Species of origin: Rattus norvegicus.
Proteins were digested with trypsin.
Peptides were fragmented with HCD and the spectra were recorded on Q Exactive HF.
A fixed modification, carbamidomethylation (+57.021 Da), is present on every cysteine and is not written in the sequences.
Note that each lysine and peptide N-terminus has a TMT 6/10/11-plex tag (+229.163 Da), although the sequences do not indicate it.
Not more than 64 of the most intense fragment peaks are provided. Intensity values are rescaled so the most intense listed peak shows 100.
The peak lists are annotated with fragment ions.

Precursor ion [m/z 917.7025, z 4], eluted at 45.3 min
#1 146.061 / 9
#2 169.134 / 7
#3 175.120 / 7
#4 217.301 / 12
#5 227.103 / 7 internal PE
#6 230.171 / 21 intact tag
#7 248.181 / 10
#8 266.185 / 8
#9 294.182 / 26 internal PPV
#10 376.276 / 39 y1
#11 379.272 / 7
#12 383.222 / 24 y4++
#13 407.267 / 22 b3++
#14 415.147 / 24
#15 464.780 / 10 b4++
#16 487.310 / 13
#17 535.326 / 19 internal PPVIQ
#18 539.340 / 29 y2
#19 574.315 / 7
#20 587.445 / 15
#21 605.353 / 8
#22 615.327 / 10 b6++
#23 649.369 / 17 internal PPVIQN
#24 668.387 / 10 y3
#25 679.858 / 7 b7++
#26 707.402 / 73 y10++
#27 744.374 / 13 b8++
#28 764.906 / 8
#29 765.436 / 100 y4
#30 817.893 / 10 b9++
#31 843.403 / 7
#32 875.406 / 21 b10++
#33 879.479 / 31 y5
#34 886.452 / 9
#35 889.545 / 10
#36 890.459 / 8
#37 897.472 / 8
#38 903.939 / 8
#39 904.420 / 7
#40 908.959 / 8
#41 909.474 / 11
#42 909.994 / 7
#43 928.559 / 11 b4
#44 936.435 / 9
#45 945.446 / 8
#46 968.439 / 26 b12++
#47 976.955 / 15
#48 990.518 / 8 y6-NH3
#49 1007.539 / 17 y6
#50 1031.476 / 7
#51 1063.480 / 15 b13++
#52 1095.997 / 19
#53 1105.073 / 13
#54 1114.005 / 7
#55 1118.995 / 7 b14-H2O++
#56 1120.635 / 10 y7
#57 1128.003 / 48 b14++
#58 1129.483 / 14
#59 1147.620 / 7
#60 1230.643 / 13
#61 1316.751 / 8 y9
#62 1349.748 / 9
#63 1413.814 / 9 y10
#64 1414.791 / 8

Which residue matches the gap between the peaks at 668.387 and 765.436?
Gap of 97.049 observed, consistent with residue mass 97.053 for proline (P).

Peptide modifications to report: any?
Yes, the peptide carries oxidation on M9 and oxidation to kynurenine on W13.

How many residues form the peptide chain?
24 residues.

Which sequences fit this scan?
KPEDWDEEM(ox)DGEW(kyn)EPPVIQNPEYK
Assignment confidence: 90%